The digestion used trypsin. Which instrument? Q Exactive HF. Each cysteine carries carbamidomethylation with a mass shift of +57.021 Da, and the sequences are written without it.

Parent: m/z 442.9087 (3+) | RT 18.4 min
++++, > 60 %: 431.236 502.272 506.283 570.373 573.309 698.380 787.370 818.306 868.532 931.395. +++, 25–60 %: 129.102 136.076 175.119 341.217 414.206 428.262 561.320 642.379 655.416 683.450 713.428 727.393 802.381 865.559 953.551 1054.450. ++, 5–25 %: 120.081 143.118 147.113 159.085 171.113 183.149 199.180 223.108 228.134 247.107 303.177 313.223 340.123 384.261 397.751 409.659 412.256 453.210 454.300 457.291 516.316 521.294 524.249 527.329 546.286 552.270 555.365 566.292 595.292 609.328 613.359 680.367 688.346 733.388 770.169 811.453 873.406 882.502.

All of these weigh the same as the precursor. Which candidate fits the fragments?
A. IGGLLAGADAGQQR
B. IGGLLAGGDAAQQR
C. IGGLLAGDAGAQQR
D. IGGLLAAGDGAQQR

IGGLLAGGDAAQQR, labeled B. Matches (b and y ions) = 9 for A, 12 for B, 10 for C and 10 for D.

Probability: 99%
Peak identities: 143.118 (a2), 171.113 (b2), 175.119 (y1), 228.134 (b3), 303.177 (y2), 313.223 (a4), 341.217 (b4), 414.206 (y3-NH3), 431.236 (y3), 454.300 (b5), 502.272 (y4), 573.309 (y5), 688.346 (y6), 802.381 (y8), 873.406 (y9)